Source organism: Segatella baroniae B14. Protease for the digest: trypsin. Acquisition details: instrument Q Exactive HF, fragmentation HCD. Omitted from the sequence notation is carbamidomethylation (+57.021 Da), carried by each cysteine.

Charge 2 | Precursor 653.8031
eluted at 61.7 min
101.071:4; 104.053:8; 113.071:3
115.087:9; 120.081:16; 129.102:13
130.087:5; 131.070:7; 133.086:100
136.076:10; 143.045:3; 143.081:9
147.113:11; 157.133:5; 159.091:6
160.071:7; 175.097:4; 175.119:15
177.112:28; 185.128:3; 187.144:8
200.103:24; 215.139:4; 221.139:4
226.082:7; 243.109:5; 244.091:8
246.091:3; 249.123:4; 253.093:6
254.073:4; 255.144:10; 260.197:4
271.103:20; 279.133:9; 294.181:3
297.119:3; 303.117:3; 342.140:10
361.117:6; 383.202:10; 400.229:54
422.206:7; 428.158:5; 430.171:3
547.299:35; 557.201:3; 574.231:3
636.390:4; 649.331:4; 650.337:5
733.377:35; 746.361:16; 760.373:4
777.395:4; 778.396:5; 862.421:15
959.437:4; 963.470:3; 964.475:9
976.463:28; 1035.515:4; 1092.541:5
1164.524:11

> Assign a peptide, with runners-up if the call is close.
AAGMNEWFPQR
Posterior probability: 99%
Also possible: n/a

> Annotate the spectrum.
101.071	imm(Q)
104.053	imm(M)
115.087	a2
120.081	imm(F)
143.081	b2
159.091	imm(W)
175.119	y1
200.103	b3
226.082	internal-NE-H2O
244.091	internal-NE
246.091	internal-MN
383.202	y3-NH3
400.229	y3
428.158	b5-NH3
430.171	internal-NEW
547.299	y4
557.201	b6-NH3
574.231	b6
733.377	y5
862.421	y6
959.437	y7-NH3
976.463	y7
1164.524	y9